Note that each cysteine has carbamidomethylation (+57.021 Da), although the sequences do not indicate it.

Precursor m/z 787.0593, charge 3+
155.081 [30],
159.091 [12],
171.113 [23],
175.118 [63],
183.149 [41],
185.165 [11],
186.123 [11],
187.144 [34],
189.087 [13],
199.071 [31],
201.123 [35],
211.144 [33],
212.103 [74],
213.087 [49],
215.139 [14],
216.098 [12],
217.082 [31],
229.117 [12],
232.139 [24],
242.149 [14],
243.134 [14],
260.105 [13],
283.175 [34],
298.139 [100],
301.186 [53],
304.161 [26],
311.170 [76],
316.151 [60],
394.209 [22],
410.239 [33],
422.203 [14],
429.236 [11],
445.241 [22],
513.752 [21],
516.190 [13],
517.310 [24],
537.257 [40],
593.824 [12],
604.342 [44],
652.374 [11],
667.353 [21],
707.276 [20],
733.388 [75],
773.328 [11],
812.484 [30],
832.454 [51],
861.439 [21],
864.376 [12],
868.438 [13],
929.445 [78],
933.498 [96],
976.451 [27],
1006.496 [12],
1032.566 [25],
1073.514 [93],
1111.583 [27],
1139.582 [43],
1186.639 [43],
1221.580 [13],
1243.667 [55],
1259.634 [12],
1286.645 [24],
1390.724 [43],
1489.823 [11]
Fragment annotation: 301.186 -> y3 +PGK, 445.241 -> y5 +GS, 861.439 -> y9, 976.451 -> y10 +D, 1073.514 -> y11 +P, 537.257 -> y11++, 667.353 -> b6, 929.445 -> b8 +FD, 513.752 -> b9++ +P, 1139.582 -> b10 +L, 1286.645 -> b11 +F, 186.123 -> y2-H2O, 283.175 -> y3-H2O, 1111.583 -> a10, 516.190 -> PDTSD internal
Peptide: GRNPELFDPLFPDTSDIGSPGK
ID confidence: 0.90
PTMs: none
Elemental formula: C105H159N27O35
Error: +2.9 ppm
Intensity explained: 26%
Cleavages seen: 9 of 21
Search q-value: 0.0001
Probably mixed in: DTVIEPNVVFGPGVTVESGATIR/3 at m/z 786.41, with 175.118 -> y1, 217.082 -> b2, 316.151 -> b3, 429.236 -> b4, 517.310 -> y5, 604.342 -> y6, 832.454 -> y8, 868.438 -> b8, 933.498 -> y9, 1032.566 -> y10, 1186.639 -> y12, 1243.667 -> y13, 1390.724 -> y14

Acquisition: Species listed for the study: Alteromonas macleodii and Ruegeria pomeroyi DSS-3. Cleaved with trypsin. Tandem mass spectra were obtained on Orbitrap Fusion.